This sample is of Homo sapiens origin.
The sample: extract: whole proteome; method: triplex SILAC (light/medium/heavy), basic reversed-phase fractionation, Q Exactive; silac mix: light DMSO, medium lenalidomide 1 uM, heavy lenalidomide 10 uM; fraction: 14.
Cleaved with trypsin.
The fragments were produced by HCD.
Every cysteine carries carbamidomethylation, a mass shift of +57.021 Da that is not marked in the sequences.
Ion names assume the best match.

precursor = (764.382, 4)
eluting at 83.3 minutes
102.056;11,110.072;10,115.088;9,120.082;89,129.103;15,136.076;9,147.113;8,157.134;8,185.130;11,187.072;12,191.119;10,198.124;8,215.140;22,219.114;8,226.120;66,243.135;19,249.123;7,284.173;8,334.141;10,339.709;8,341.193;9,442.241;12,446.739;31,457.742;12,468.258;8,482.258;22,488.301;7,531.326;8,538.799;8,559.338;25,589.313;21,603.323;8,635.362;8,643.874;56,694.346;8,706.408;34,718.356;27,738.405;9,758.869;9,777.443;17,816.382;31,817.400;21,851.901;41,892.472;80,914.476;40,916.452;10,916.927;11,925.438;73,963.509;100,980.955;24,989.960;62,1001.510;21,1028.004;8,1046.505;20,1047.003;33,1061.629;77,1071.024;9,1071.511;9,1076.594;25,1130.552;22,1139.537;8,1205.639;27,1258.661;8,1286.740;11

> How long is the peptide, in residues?
The peptide has 27 residues.

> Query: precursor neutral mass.
First m/z − 1.00728, then × 4: 3053.499 Da.

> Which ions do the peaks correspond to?
y1 (147.113); y2 (284.173); y3 (341.193); y4 (442.241); y5 (589.313); y6 (718.356); y8 (914.476); y8++ (457.742); y9 (1001.510); y10 (1130.552); y11 (1258.661); y12++ (694.346); y13++ (758.869); y14++ (816.382); y15++ (851.901); y16++ (925.438); y17++ (989.960); y18++ (1046.505); y20++ (1139.537); b4 (488.301); b5 (559.338); b6 (706.408); b7 (777.443); b8 (892.472); b8++ (446.739); b9 (963.509); b9++ (482.258); b10 (1076.594); b10++ (538.799); b11 (1205.639); b11++ (603.323); b19++ (1071.024); y1-H2O (129.103); y16-NH3++ (916.927); y17-H2O++ (980.955); int. LA-CO (157.134); int. LA (185.130); int. AD (187.072); int. AF-CO (191.119); int. LE-CO (215.140); int. AF (219.114); int. LE (243.135); int. FT (249.123); int. FAD (334.141); immonium E (102.056); immonium H (110.072); immonium F (120.082); y18++ iso1 (1047.003)

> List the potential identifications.
FRLAAFADALEFADEEKESPVEFTGHK
Reliability: 0.99

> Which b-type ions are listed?
b4, b5, b6, b7, b8, b9, b10, b11 and b19.